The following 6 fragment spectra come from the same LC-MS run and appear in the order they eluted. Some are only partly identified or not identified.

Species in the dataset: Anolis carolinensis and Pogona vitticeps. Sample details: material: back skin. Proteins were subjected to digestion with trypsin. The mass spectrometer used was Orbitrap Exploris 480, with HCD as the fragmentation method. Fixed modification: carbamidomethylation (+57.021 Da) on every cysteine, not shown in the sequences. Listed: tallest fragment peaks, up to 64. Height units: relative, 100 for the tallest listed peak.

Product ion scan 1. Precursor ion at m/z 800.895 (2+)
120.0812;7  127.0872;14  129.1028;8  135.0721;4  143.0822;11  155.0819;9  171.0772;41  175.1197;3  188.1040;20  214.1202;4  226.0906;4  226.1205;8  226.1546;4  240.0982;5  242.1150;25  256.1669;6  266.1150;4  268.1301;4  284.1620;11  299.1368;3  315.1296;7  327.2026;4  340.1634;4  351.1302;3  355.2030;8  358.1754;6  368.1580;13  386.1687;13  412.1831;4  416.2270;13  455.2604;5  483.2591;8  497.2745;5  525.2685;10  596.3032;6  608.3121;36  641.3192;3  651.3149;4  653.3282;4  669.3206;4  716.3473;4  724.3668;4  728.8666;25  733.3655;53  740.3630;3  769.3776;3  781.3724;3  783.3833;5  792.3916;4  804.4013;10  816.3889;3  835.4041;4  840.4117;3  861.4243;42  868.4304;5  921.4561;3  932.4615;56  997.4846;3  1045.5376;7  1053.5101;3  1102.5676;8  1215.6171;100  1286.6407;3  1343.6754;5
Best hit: GSP(ox)GAP(ox)GIAGAP(ox)GFP(ox)GAR
Est. probability: 0.75
Precursor neutral mass: 1599.775 Da
Annotation:
1215.6171,y13
932.4615,y10
733.3655,y7
861.4243,y9
171.0772,internal-P(ox)G
608.3121,y13^2
728.8666,y16^2
242.1150,internal-P(ox)GA
386.1687,b5
416.2270,y4
368.1580,b5-18
284.1620,internal-P(ox)GI
143.0822,internal-P(ox)G-28
804.4013,y8
525.2685,internal-P(ox)GAP(ox)GI
483.2591,internal-P(ox)GIAGA
1102.5676,y12
315.1296,b4
120.0812,F immonium
1045.5376,y11
358.1754,a5
240.0982,b3-18
1343.6754,y15
669.3206,b8
651.3149,b8-18
412.1831,internal-P(ox)GAP(ox)G
740.3630,b9
299.1368,internal-GAP(ox)G
175.1197,y1

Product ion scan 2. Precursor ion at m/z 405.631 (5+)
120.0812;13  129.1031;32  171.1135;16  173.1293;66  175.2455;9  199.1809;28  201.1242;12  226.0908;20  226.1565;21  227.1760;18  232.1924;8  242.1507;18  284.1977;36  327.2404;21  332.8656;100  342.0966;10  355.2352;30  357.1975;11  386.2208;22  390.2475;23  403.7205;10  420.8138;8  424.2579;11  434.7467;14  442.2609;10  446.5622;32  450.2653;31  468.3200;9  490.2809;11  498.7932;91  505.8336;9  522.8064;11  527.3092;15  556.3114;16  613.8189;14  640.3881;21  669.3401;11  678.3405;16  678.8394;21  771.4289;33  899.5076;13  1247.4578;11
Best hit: LIGALSIEDDPKMLHSRK picked at isotope +1
Est. probability: 0.99
Calculated monoisotopic mass: 2022.0932 Da | Protein's organism: Pogona vitticeps | Precursor neutral mass: 2023.119 Da (M+1 peak)
Annotation:
332.8656,y8^3
498.7932,y8^2
173.1293,internal-LS-28
284.1977,b3
771.4289,y6
129.1031,y1-18
450.2653,y7^2
355.2352,b4
199.1809,a2
390.2475,y3
386.2208,y6^2
327.2404,a4
226.1565,internal-PK
678.8394,y11^2 iso1
640.3881,y5
227.1760,b2
242.1507,internal-IGA
556.3114,y9^2
678.3405,y11^2
171.1135,internal-IG
527.3092,y4
613.8189,y10^2
201.1242,internal-LS
490.2809,y8-17^2
669.3401,y11-18^2
357.1975,internal-PKM
468.3200,b5

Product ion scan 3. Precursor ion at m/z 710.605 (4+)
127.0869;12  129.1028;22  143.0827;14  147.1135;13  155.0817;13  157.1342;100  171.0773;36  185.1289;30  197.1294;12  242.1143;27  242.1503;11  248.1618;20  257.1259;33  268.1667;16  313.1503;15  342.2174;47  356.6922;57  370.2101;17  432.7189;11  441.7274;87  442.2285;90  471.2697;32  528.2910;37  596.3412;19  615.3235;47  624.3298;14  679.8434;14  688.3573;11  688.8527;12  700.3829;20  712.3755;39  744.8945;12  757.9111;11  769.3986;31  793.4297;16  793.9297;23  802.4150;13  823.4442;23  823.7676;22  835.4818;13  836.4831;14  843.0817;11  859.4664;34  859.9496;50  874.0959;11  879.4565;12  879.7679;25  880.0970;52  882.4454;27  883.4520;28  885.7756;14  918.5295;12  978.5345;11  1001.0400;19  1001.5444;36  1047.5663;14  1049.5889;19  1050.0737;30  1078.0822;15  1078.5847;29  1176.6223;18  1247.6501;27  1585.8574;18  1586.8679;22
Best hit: ALQEAHQ(deam)QTLDDLQAEEDKVNTLTK
Est. probability: 0.35
Not ruled out: ALQEAHQQ(deam)TLDDLQAEEDKVNTLTK, 0.35; ALQEAHQQTLDDLQAEEDKVNTLTK picked at isotope +1, 0.15; ALQ(deam)EAHQQTLDDLQAEEDKVNTLTK, 0.15
Precursor neutral mass: 2838.391 Da
Annotation (first sequence):
157.1342,a2
442.2285,b4
615.3235,y11-18^2
342.2174,internal-KVN
185.1289,b2
1247.6501,y11
129.1028,y1-18
248.1618,y2
1176.6223,y10
624.3298,y11^2
1047.5663,y9
679.8434,y12-17^2
885.7756,y23^3
802.4150,y14^2
147.1135,y1
744.8945,y13^2
918.5295,y8
688.8527,y12^2 iso1
843.0817,y22^3
688.3573,y12^2

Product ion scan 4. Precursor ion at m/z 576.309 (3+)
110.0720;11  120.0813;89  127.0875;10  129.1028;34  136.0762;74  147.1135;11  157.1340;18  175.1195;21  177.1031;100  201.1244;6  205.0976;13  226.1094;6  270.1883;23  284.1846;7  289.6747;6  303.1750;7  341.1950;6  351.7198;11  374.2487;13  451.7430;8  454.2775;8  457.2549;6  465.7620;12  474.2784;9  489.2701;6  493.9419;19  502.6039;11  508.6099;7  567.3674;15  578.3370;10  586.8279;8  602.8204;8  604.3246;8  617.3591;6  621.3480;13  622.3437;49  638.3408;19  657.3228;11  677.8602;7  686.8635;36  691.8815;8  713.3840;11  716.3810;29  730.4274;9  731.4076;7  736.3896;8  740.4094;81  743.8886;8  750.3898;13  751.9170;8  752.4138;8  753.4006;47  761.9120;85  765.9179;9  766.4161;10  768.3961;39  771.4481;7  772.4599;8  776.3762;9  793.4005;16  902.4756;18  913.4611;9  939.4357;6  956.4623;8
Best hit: GFPSRIIYGDFK(carb)QR
Est. probability: 0.90
Calculated monoisotopic mass: 1725.8951 Da | Precursor neutral mass: 1725.905 Da
Annotation:
177.1031,a2
120.0813,F immonium
761.9120,y12^2
136.0762,Y immonium
753.4006,y12-17^2
175.1195,y1
793.4005,y6
621.3480,y4
205.0976,b2
713.3840,y11^2
474.2784,y3
776.3762,y6-17
730.4274,internal-PSRIIY
956.4623,y7
604.3246,y4-17
454.2775,internal-PSRI
303.1750,y2
771.4481,b7
939.4357,y7-17
341.1950,internal-PSR
457.2549,y3-17

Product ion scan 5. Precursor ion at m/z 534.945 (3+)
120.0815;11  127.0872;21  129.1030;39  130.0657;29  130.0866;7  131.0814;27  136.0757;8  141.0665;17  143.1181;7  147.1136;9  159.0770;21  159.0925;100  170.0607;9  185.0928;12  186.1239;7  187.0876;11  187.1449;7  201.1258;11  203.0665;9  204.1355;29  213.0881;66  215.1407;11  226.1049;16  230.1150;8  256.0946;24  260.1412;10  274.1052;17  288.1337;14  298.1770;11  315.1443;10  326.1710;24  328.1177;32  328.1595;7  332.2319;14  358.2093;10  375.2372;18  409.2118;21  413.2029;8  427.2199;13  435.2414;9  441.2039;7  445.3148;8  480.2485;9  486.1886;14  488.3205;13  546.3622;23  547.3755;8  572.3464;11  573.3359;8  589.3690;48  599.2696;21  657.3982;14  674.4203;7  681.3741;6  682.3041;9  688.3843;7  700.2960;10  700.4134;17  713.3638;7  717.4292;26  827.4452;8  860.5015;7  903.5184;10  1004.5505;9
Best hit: ASDPDITWQTLK(carb)GK
Est. probability: 0.90
Calculated monoisotopic mass: 1601.8049 Da | Precursor neutral mass: 1601.813 Da
Annotation:
159.0925,W immonium
213.0881,internal-DP
589.3690,y5
129.1030,y1-18
328.1177,internal-DPD
204.1355,y2
131.0814,a2
717.4292,y6
326.1710,internal-PDI
256.0946,b3-18
159.0770,b2
599.2696,b6
375.2372,y3
141.0665,b2-18
274.1052,b3
486.1886,b5
288.1337,internal-TW
427.2199,internal-PDIT
488.3205,y4
185.0928,internal-DP-28
215.1407,internal-IT
572.3464,y5-17
903.5184,y7
260.1412,internal-TW-28
315.1443,internal-WQ
358.2093,y3-17
203.0665,internal-SD
1004.5505,y8
682.3041,b7-18
147.1136,y1
230.1150,internal-QT
187.1449,internal-IT-28
186.1239,y2-18
130.0866,y1-17
441.2039,internal-DPDI

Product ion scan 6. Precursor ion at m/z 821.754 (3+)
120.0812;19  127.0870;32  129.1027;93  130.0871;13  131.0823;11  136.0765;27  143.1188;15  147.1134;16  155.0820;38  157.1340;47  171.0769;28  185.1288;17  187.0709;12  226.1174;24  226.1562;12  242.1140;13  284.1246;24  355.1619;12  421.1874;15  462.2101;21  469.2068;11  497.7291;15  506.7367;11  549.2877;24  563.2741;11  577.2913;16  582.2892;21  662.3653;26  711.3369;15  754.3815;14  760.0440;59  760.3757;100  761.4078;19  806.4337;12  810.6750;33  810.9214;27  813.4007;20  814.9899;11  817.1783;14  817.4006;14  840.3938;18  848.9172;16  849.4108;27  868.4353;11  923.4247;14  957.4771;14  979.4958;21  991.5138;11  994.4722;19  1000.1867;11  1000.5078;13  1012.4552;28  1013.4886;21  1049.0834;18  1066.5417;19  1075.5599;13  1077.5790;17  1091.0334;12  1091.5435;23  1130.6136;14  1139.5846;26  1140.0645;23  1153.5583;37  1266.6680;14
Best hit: ALPGEANIEETAISSSMVIKNCK picked at isotope +1
Est. probability: 0.99
Calculated monoisotopic mass: 2461.2193 Da | Protein's organism: Pogona vitticeps | Precursor neutral mass: 2462.240 Da (M+1 peak)
Annotation:
760.3757,y21^3 iso1
129.1027,y1-18
760.0440,y21^3
157.1340,a2
662.3653,y5
549.2877,y4
284.1246,internal-PGE
1091.5435,y20^2 iso1
582.2892,internal-PGEANI
1066.5417,y9
185.1288,b2
147.1134,y1
848.9172,y15^2
577.2913,y10^2
421.1874,y3
1266.6680,y11
130.0871,y1-17
1091.0334,y20^2
355.1619,internal-PGEA
469.2068,internal-PGEAN